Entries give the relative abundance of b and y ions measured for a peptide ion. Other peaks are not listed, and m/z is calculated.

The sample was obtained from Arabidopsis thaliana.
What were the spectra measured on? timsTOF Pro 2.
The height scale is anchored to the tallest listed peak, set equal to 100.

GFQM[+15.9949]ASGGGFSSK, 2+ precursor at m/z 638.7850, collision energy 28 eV
468.25 [81] y4
638.26 [100] b6
639.31 [74] y7
726.34 [65] y8
797.38 [37] y9
944.41 [89] y10
1072.47 [39] y11

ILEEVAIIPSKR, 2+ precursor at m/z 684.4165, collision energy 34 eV
356.22 [6] b3
390.25 [51] y3
485.26 [47] b4
487.30 [64] y4
584.33 [35] b5
600.38 [45] y5
655.37 [64] b6
713.47 [32] y6
768.45 [54] b7
784.50 [100] y7
881.53 [25] b8
883.57 [41] y8
1012.61 [53] y9
1141.66 [55] y10

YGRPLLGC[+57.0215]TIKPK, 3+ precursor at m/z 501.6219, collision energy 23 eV
244.17 [69] y2
372.26 [71] y3
373.72 [100] y6++
377.19 [74] b3
459.24 [58] b8++
485.34 [42] y4
586.39 [63] y5
587.33 [67] b5
630.35 [56] b11++
670.40 [20] y12++
746.42 [26] y6
757.44 [54] b7
803.44 [61] y7
917.47 [77] b8
1018.51 [44] b9

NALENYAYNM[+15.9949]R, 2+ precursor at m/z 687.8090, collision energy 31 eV
436.20 [78] y3
542.26 [91] b5
599.26 [58] y4
670.30 [66] y5
776.36 [94] b7
833.36 [92] y6
947.40 [95] y7
1076.45 [100] y8
1189.53 [73] y9

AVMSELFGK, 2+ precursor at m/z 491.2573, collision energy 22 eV
518.23 [83] b5
593.33 [100] y5
680.36 [96] y6
778.38 [88] b7
811.40 [80] y7
910.47 [95] y8

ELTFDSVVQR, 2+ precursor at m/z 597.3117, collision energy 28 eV
501.31 [87] y4
588.35 [100] y5
703.37 [75] y6
850.44 [79] y7
951.49 [76] y8

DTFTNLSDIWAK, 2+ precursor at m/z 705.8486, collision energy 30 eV
517.31 [68] y4
719.37 [67] y6
832.46 [48] y7
946.50 [100] y8
1047.55 [69] y9
1194.62 [20] y10

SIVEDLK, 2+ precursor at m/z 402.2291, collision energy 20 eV
260.20 [100] y2
375.22 [73] y3
429.23 [77] b4
504.27 [78] y4
603.33 [73] y5
716.42 [5] y6

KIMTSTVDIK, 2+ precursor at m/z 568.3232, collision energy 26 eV
373.23 [81] b3
474.29 [100] y4
763.42 [83] y7
876.45 [54] b8
894.46 [68] y8
989.53 [49] b9
1007.54 [22] y9

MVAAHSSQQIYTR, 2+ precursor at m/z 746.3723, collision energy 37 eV
276.17 [45] y2
302.15 [100] b3
510.25 [69] b5
812.37 [57] b8
895.46 [7] y7
940.43 [36] b9
982.50 [86] y8
1119.55 [22] y9
1190.59 [48] y10
1261.63 [56] y11

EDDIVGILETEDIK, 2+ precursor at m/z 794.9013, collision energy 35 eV
260.20 [59] y2
360.10 [64] b3
473.19 [27] b4
572.26 [51] b5
605.31 [41] y5
629.28 [28] b6
734.36 [49] y6
742.36 [54] b7
847.44 [50] y7
855.45 [40] b8
960.52 [71] y8
984.49 [35] b9
1017.55 [100] y9
1085.54 [35] b10
1116.61 [47] y10
1229.70 [31] y11
1344.73 [51] y12